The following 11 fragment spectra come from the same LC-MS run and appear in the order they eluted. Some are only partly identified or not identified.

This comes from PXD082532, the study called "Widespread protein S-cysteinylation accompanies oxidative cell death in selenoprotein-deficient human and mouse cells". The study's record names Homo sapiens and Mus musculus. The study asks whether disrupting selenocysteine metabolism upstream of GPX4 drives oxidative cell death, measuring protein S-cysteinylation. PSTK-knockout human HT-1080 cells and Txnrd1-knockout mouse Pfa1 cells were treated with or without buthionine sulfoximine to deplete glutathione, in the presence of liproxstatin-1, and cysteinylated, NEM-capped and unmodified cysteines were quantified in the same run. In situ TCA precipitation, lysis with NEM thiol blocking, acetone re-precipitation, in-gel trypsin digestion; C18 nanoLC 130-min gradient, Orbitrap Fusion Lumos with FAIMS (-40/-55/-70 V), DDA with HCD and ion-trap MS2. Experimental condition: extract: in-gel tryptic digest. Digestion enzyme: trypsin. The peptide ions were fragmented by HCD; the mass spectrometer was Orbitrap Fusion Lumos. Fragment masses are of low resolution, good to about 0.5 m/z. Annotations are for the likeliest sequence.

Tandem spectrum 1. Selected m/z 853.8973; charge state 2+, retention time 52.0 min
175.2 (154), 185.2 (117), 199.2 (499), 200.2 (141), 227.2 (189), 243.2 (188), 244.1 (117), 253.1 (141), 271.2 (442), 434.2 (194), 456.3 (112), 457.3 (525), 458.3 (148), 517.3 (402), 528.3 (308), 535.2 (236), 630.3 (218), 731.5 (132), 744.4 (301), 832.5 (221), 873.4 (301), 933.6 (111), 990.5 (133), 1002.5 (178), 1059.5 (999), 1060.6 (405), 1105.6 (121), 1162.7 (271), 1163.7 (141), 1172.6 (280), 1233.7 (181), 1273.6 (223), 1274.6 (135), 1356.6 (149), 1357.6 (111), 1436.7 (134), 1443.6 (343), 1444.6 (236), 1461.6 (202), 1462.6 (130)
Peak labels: [(175.2, "y1"), (243.2, "a2"), (253.1, "b2-H2O"), (271.2, "b2"), (434.2, "b3"), (457.3, "y4"), (458.3, "y4 iso1"), (517.3, "b4-H2O"), (528.3, "y5"), (535.2, "b4"), (630.3, "b5-H2O"), (744.4, "y7"), (873.4, "y8"), (1002.5, "y9"), (1059.5, "y10"), (1060.6, "y10 iso1"), (1172.6, "y11"), (1273.6, "y12"), (1274.6, "y12 iso1"), (1436.7, "y13")]
Best hit: [Acetyl]-VEYTLGEESEAPGQR, 0.85

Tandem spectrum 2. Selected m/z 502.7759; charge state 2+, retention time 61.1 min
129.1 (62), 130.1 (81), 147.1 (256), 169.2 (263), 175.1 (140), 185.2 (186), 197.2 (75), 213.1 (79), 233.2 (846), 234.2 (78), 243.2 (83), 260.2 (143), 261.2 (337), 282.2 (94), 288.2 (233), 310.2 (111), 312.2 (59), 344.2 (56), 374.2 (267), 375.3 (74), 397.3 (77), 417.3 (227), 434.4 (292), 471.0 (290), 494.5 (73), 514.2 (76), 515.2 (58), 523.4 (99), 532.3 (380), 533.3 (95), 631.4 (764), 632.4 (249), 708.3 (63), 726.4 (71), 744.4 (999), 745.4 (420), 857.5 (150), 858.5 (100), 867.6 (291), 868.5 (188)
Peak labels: [(175.1, "y1"), (233.2, "a2"), (243.2, "b2-H2O"), (261.2, "b2"), (288.2, "y2"), (374.2, "b3"), (375.3, "b3 iso1"), (417.3, "y3"), (514.2, "y4-H2O"), (532.3, "y4"), (533.3, "y4 iso1"), (631.4, "y5"), (632.4, "y5 iso1"), (726.4, "y6-H2O"), (744.4, "y6"), (745.4, "y6 iso1"), (857.5, "y7"), (858.5, "y7 iso1")]
Best hit: M[Oxidation]LLVDELR, 0.90

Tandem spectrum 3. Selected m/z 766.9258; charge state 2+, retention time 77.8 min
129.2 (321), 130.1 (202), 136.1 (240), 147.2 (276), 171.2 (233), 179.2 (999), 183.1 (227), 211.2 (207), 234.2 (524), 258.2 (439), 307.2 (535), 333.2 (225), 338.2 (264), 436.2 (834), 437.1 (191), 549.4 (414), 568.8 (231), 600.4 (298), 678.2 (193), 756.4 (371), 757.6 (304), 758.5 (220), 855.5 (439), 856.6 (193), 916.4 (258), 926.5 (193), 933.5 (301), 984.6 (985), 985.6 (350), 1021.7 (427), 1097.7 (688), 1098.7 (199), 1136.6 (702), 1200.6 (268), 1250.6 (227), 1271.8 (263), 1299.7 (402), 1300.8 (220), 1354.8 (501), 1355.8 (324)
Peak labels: no ion series assigned
Best hit: no confident match

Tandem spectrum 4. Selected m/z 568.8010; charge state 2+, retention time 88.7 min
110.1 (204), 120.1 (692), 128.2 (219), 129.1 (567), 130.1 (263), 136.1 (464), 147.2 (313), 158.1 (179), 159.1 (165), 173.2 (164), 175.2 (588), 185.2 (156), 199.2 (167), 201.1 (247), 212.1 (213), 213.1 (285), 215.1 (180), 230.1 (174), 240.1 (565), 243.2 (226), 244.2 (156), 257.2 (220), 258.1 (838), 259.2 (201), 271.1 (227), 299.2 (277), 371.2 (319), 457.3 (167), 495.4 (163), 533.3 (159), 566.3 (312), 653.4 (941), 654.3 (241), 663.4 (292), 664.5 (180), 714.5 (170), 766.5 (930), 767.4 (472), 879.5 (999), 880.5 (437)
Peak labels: [(136.1, "Imm-Y"), (158.1, "y1-NH3"), (175.2, "y1"), (230.1, "a2"), (240.1, "b2-H2O"), (258.1, "b2"), (371.2, "b3"), (495.4, "y8-H2O²⁺"), (566.3, "y4"), (653.4, "y5"), (654.3, "y5 iso1"), (766.5, "y6"), (767.4, "y6 iso1"), (879.5, "y7"), (880.5, "y7 iso1")]
Best hit: [Acetyl]-SQLLSYIDR, 0.85

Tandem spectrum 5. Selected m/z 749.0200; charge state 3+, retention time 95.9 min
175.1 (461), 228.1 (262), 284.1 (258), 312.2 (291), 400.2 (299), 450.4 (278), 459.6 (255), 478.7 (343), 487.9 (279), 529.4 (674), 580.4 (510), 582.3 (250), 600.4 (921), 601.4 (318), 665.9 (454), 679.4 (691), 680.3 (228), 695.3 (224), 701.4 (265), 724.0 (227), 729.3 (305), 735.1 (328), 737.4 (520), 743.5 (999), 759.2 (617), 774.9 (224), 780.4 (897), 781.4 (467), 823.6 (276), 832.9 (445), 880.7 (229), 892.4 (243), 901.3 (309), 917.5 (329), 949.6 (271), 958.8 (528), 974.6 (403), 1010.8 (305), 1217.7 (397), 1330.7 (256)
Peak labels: [(175.1, "y1"), (312.2, "b2-H2O"), (400.2, "y3-NH3"), (459.6, "y7²⁺"), (487.9, "y8²⁺"), (580.4, "y4"), (582.3, "b4"), (665.9, "y11²⁺"), (679.4, "y5"), (680.3, "y5 iso1"), (701.4, "a5 or y16³⁺"), (729.3, "b5"), (759.2, "y12²⁺"), (774.9, "b12-H2O²⁺"), (780.4, "y6"), (781.4, "y6 iso1"), (823.6, "y13-H2O²⁺"), (892.4, "y14-NH3²⁺ or y14-H2O²⁺"), (901.3, "y14²⁺"), (917.5, "y7"), (949.6, "y15-H2O²⁺"), (958.8, "y15²⁺"), (974.6, "y8"), (1217.7, "y10"), (1330.7, "y11")]
Best hit: [Acetyl]-TWDHFWLNEGHTVYLER, 0.85

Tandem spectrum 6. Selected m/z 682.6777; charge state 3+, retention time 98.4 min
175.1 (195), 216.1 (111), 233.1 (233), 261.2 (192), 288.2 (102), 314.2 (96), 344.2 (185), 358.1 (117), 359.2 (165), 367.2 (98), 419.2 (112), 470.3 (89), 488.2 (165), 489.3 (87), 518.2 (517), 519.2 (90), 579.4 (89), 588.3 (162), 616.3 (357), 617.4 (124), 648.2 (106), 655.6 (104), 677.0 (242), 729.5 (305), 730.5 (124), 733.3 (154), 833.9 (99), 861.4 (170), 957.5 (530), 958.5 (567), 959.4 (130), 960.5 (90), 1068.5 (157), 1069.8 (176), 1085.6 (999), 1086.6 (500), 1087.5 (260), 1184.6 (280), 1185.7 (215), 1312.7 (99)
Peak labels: [(175.1, "y1"), (233.1, "a2"), (261.2, "b2"), (288.2, "y2"), (359.2, "y3"), (367.2, "b7²⁺"), (419.2, "b4"), (470.3, "y4-H2O"), (488.2, "y4"), (518.2, "b5"), (519.2, "b5 iso1"), (616.3, "y5"), (617.4, "y5 iso1"), (729.5, "y6"), (730.5, "y6 iso1"), (733.3, "b7"), (861.4, "b8"), (957.5, "y7"), (1068.5, "y8-NH3"), (1085.6, "y8"), (1086.6, "y8 iso1"), (1184.6, "y9"), (1185.7, "y9 iso1"), (1312.7, "y10")]
Best hit: M[Oxidation]LSAVSQQVQC[Nethylmaleimide]IQEALR picked at isotope +1, 0.99

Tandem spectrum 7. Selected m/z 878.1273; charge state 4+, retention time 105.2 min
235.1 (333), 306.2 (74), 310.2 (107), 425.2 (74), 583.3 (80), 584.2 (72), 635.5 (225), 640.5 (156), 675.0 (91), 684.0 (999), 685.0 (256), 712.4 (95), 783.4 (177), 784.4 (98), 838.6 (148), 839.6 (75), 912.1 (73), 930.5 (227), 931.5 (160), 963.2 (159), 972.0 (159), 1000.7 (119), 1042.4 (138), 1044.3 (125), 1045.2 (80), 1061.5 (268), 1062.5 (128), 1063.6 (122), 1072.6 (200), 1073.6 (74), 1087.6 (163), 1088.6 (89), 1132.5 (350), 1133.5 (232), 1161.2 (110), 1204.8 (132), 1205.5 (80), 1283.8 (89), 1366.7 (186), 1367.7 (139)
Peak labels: [(425.2, "b6-H2O"), (583.3, "y5"), (635.5, "y11²⁺"), (684.0, "y12²⁺"), (712.4, "y6"), (783.4, "y7"), (784.4, "y7 iso1"), (838.6, "y15²⁺"), (930.5, "y8"), (931.5, "y8 iso1"), (1042.4, "y31³⁺"), (1044.3, "y18²⁺"), (1061.5, "y9"), (1062.5, "y9 iso1"), (1072.6, "b24²⁺"), (1087.6, "y19²⁺"), (1132.5, "y10"), (1133.5, "y10 iso1"), (1161.2, "y20²⁺"), (1204.8, "y21²⁺"), (1283.8, "y23²⁺"), (1366.7, "y12"), (1367.7, "y12 iso1")]
Best hit: GSGPSGGSGGGAN[Deamidated]GTSFSYTFHGDPHAMFAEFFGGR, 0.60

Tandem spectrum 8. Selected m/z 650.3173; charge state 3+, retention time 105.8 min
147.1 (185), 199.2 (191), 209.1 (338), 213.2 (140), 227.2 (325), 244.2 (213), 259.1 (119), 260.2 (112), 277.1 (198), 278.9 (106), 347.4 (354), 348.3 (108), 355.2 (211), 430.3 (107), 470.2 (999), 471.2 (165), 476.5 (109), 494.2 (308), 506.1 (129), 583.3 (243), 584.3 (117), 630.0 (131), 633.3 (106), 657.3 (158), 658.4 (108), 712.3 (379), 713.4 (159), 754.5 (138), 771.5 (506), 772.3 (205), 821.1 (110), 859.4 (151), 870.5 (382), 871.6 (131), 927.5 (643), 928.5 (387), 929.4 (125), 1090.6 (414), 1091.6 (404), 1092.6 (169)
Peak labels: [(147.1, "y1"), (199.2, "a2"), (209.1, "b2-H2O"), (227.2, "b2"), (260.2, "y2"), (347.4, "y3"), (355.2, "b3"), (430.3, "b7²⁺"), (470.2, "b4"), (471.2, "b4 iso1"), (494.2, "y4"), (583.3, "b5"), (584.3, "b5 iso1"), (657.3, "y5"), (712.3, "b6"), (713.4, "b6 iso1"), (754.5, "y6-NH3"), (771.5, "y6"), (772.3, "y6 iso1"), (859.4, "b7"), (870.5, "y7"), (871.6, "y7 iso1"), (927.5, "y8"), (928.5, "y8 iso1"), (1090.6, "y9")]
Best hit: [Acetyl]-IAQDLEM[Oxidation]YGVNYFSIK, 0.85

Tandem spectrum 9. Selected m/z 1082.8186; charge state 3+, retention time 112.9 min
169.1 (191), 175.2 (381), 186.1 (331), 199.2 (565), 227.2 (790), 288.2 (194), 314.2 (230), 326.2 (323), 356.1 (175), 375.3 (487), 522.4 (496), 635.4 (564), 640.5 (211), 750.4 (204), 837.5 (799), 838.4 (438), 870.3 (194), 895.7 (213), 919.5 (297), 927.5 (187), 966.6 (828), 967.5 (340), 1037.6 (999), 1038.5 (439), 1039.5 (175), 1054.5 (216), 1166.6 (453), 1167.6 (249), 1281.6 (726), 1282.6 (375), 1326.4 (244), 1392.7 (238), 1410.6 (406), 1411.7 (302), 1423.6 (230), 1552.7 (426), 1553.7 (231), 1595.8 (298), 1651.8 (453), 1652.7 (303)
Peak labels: [(175.2, "y1"), (199.2, "a2"), (227.2, "b2"), (288.2, "y2"), (326.2, "b3"), (375.3, "y3"), (522.4, "y4"), (635.4, "y5"), (750.4, "y6"), (837.5, "y7"), (838.4, "y7 iso1"), (919.5, "b7"), (966.6, "y8"), (967.5, "y8 iso1"), (1037.6, "y9"), (1038.5, "y9 iso1"), (1054.5, "a8"), (1166.6, "y10"), (1167.6, "y10 iso1"), (1281.6, "y11"), (1282.6, "y11 iso1"), (1392.7, "y12-H2O"), (1410.6, "y12"), (1411.7, "y12 iso1"), (1423.6, "b11"), (1552.7, "b12"), (1553.7, "b12 iso1"), (1595.8, "y14"), (1651.8, "b13"), (1652.7, "b13 iso1")]
Best hit: [Acetyl]-ALVLDC[Nethylmaleimide]HYPEDEVGQEDEAESDIFSIR, 0.40

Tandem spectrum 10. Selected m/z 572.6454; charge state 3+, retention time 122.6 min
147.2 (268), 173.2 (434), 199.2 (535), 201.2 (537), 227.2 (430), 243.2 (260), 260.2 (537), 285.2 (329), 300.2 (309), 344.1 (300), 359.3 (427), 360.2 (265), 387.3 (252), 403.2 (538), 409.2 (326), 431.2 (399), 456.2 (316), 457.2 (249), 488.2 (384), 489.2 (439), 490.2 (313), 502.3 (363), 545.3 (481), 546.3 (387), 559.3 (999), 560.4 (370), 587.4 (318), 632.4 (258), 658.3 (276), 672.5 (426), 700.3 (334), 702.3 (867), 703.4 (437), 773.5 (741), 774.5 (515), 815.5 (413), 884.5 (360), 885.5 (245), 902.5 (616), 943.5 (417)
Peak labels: [(147.2, "y1"), (243.2, "y2-NH3"), (260.2, "y2"), (285.2, "b2-H2O"), (359.3, "y3"), (387.3, "b6²⁺"), (403.2, "a3"), (431.2, "b3"), (545.3, "b4"), (587.4, "y5"), (658.3, "b5"), (702.3, "y6"), (703.4, "y6 iso1"), (773.5, "b6"), (815.5, "y7"), (943.5, "y9")]
Best hit: [Acetyl]-IFQNLDGALDEVVLK, 0.85

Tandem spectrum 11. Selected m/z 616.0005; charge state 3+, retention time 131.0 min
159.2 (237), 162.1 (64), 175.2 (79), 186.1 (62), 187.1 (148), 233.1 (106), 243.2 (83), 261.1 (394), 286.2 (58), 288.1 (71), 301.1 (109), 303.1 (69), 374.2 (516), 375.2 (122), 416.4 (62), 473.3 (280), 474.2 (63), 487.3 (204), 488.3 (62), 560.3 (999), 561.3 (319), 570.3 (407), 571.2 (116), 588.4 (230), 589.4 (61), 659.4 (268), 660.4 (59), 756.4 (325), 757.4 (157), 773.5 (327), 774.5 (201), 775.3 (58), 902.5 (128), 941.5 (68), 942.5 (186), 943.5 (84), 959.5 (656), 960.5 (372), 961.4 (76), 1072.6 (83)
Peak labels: [(159.2, "Imm-W"), (162.1, "a1"), (175.2, "y1"), (233.1, "a2"), (243.2, "b2-H2O"), (261.1, "b2"), (286.2, "y2-NH3"), (303.1, "y2"), (374.2, "b3"), (375.2, "b3 iso1"), (416.4, "y3"), (473.3, "y4"), (474.2, "y4 iso1"), (487.3, "b4"), (488.3, "b4 iso1"), (560.3, "y5"), (561.3, "y5 iso1"), (570.3, "b5-H2O"), (571.2, "b5-H2O iso1"), (588.4, "b5"), (589.4, "b5 iso1"), (659.4, "y6"), (660.4, "y6 iso1"), (756.4, "b6-H2O or y7-NH3"), (773.5, "y7"), (902.5, "y8"), (941.5, "y9-H2O"), (942.5, "y9-NH3"), (943.5, "y9-NH3 iso1"), (959.5, "y9"), (960.5, "y9 iso1"), (1072.6, "y10")]
Best hit: [Acetyl]-FALITWIGENVSGLQR, 0.85